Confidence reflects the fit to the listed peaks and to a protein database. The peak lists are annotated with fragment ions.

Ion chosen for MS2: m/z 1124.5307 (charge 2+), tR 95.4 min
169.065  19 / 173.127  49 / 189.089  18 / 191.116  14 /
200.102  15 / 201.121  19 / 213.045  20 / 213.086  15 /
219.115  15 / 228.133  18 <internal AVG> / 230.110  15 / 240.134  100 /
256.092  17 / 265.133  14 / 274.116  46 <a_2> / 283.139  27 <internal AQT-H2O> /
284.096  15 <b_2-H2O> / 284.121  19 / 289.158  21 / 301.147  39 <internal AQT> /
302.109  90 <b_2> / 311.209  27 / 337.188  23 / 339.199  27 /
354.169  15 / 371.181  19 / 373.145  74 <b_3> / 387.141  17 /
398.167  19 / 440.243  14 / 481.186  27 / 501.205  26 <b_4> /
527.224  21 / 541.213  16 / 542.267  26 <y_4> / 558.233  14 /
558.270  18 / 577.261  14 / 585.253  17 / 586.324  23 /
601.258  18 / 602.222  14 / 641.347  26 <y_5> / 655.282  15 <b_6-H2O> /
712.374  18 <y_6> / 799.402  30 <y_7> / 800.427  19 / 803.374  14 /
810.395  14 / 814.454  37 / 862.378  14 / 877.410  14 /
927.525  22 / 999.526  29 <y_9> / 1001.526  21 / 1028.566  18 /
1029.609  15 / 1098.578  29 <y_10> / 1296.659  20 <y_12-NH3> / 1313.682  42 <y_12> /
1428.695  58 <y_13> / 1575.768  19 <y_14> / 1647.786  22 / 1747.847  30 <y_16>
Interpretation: DWAQTAFDQSVSLSAVGYFR
How sure: 0.99
Other contenders: none
PTMs: none
Chemical formula: C102H146N26O32
Calculated monoisotopic mass: 2247.0596 Da
Precursor mass error: -5.7 ppm
Intensity explained: 42%
Bonds covered: 12 of 19
Protein: Aldehyde oxidase 1 (Aox1, Q9Z0U5)
Species: Rattus norvegicus
Order not fixed by the main ion series: D1-W2, T5-A6, Q9-S10, S12-L13, G17-R20

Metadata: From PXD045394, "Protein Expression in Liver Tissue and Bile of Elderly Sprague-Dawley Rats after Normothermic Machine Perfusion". The origin of the sample is Rattus norvegicus. The sample: strain: Sprague-Dawley; material: liver tissue. Cleavage enzyme: trypsin. The measurements were made on impact II.